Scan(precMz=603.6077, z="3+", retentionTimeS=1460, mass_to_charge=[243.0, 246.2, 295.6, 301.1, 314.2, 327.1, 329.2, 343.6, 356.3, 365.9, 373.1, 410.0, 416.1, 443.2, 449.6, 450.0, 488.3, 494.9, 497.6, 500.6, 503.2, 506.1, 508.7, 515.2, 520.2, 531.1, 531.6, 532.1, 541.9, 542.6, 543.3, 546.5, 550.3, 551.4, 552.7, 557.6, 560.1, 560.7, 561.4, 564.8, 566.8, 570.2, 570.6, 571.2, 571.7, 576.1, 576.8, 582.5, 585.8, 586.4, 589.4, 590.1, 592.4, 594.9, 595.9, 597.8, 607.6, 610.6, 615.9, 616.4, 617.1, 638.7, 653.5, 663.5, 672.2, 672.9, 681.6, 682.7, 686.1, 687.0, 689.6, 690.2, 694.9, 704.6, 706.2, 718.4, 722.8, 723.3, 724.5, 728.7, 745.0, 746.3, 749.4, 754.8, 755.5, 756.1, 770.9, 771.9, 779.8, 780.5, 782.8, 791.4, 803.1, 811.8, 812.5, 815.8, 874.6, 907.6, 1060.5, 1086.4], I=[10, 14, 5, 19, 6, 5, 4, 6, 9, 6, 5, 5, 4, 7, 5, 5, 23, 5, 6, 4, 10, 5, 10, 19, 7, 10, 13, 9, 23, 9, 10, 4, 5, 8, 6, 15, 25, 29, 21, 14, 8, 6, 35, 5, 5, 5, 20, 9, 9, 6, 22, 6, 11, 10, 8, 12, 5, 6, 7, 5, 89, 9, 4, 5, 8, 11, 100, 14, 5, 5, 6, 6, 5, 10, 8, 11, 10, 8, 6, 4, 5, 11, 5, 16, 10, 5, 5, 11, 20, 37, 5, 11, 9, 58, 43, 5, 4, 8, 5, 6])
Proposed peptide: GENM(ox)ELGRDSDTGGQVK - 99%
Modified residues: oxidation on M4 | Chemical formula: C70H117N23O31S | Calculated monoisotopic mass: 1807.8007 Da | Precursor mass error: +0.3 ppm | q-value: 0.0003 | Stretches of unproven order: G1-E2, G7-D9, S10-D11, V16-K17
Assigned peaks: 246.2 y2 | 301.1 b3 | 488.3 y5 | 541.9 y15(3+) | 560.7 y11(2+) | 589.4 y6 | 597.8 prec-H2O(3+) | 617.1 y12(2+) | 681.6 y13(2+) | 690.2 b6 | 718.4 b14(2+) | 754.8 y14(2+) | 791.4 y8 | 811.8 y15(2+)

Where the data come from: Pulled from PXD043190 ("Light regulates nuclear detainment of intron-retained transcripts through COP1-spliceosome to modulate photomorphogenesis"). The sample comes from Arabidopsis thaliana. Conditions of this sample: genotype: DCS5 overexpression (YFP tag); treatment: immunoprecipitation bait DCS5 (YFP tag). Proteins were subjected to digestion with trypsin. Tandem mass spectra were obtained on Orbitrap Fusion by means of HCD fragmentation. Fragment masses are of low resolution, good to about 0.5 m/z.